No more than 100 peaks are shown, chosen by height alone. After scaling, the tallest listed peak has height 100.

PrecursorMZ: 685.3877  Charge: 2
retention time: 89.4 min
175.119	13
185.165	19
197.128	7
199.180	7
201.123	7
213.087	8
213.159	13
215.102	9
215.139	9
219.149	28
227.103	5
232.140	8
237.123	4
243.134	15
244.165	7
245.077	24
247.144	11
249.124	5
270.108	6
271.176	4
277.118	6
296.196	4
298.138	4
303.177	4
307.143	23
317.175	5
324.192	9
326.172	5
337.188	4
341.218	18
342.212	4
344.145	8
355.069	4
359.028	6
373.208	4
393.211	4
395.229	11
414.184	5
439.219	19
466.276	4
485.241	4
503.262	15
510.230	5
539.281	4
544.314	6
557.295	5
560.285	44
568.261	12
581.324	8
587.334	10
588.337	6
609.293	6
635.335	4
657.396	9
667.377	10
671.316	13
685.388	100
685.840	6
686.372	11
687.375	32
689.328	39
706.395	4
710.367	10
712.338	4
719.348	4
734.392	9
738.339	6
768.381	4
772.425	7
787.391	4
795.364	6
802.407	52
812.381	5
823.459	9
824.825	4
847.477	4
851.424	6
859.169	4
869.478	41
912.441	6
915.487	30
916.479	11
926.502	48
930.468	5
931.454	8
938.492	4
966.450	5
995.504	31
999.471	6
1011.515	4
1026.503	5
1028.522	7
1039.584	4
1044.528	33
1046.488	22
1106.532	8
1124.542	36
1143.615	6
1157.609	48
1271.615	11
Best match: LVLELDGENVLR (almost certain)
Theoretical neutral mass: 1368.7613 Da
Precursor mass error: -0.3 ppm
Precursor neutral mass: 1368.761 Da
Residues whose order the peaks leave open: L1-V2, G7-L11
What each peak is: y_1 175.119; y_6 687.375; y_7 802.407; y_8 915.487; y_9 1044.528; y_10 1157.609; b_2 213.159; y_2-17 271.176; a_2 185.165; parent^2+ 685.388

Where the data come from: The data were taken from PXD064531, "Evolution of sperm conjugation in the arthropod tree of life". Experimental condition: organism: Cuerna striata; material: spermatostyles (pooled from several males); extract: SDS-PAGE gel slice, in-gel tryptic digest; fraction: gel slice 2. enzyme=trypsin. For these measurements the instrument was Orbitrap Fusion Lumos.